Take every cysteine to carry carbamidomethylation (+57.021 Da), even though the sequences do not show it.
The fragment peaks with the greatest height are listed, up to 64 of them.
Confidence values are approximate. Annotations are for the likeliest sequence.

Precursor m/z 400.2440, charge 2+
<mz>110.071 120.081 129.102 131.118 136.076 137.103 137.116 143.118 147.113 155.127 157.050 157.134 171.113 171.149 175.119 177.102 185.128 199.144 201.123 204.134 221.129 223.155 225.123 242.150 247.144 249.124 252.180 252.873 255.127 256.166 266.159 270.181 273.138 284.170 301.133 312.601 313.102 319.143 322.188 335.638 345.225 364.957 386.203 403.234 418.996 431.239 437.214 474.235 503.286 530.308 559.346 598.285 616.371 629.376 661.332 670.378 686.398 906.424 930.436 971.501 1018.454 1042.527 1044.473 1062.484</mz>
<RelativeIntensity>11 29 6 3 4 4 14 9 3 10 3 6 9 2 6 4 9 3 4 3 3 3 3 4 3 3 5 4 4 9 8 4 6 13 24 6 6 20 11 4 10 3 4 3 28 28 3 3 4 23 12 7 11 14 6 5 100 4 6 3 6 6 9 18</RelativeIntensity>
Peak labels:
y1 +K[+8.0142]: 155.127
y2 +E: 284.170
y3 +F: 431.239
y4 +V: 530.308
y5 +V: 629.376
y6 +G: 686.398
b2 +LG: 171.113
b3 +V: 270.181
y1-H2O: 137.116
y2-H2O: 266.159
a2: 143.118
int(VV-CO): 171.149
int(VV): 199.144
int(VF): 247.144
int(GVV): 256.166
int(GVVF): 403.234
Imm-F: 120.081
Top candidate: LGVVFEK[+8.0142]
Conf.: 99%
Modified residues: a heavy SILAC label on K7; Calculated mass: 798.4731 Da; Mass error: +0.4 ppm; Matched intensity: 47%; Bond coverage: 6 of 6; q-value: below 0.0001; Protein: Phosphatidylinositol 3,4,5-trisphosphate 5-phosphatase 2 (INPPL1, O15357); Organism: Homo sapiens; Precursor neutral mass: 798.473 Da; Stretches of unproven order: none

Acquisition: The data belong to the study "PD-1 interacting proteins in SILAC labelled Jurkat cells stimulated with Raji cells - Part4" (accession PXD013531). Origin (species): Homo sapiens. The study identifies proteins that interact with PD-1 in Jurkat T cells expressing Twin-Strep-tagged PD-1 after contact with SILAC heavy-labelled Raji B cells, expressing or lacking PD-L1, that present the superantigen SEE. Cells were analysed before stimulation and after 2 min of stimulation, in three independent replicates. Digestion was done with trypsin. The mass spectrometer was Orbitrap Fusion Lumos. These are deconvoluted peaks, so an ion of higher charge, the precursor included, can appear at its 1+ m/z.